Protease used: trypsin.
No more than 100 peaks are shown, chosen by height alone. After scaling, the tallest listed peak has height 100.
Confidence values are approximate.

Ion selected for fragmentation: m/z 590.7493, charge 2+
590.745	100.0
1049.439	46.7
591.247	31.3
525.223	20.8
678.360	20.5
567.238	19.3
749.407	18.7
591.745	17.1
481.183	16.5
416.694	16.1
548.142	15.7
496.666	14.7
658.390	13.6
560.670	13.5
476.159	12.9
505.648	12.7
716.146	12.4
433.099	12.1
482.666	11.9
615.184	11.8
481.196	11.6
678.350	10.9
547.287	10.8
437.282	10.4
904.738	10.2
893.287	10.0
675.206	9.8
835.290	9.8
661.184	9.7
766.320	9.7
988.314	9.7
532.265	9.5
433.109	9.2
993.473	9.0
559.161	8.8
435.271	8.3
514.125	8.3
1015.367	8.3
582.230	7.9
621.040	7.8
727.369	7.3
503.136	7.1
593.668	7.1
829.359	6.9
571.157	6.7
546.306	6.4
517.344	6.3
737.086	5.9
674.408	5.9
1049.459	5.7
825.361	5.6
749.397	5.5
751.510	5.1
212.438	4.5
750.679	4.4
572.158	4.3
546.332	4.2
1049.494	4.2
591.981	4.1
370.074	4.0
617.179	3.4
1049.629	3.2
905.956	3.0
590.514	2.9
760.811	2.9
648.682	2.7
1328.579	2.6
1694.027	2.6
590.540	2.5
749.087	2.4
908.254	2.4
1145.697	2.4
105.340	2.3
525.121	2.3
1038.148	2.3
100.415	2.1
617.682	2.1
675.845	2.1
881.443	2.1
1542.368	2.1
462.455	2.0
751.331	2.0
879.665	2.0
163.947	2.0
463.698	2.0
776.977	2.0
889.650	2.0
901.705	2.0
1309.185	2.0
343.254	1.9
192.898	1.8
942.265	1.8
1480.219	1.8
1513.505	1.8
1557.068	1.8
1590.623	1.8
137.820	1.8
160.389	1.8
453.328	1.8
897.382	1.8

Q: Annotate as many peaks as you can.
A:
435.271,y3
678.360,y5
749.397,y6
1049.439,y8
525.223,y8^2
503.136,b4
617.179,b5
893.287,b7
546.306,y4-H2O
547.287,y4-NH3
582.230,prec-NH3^2
590.745,prec^2
591.247,prec^2 isotope
591.745,prec^2 2nd isotope

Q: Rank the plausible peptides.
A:
1. MGY[Phospho]ANEFLR (99%)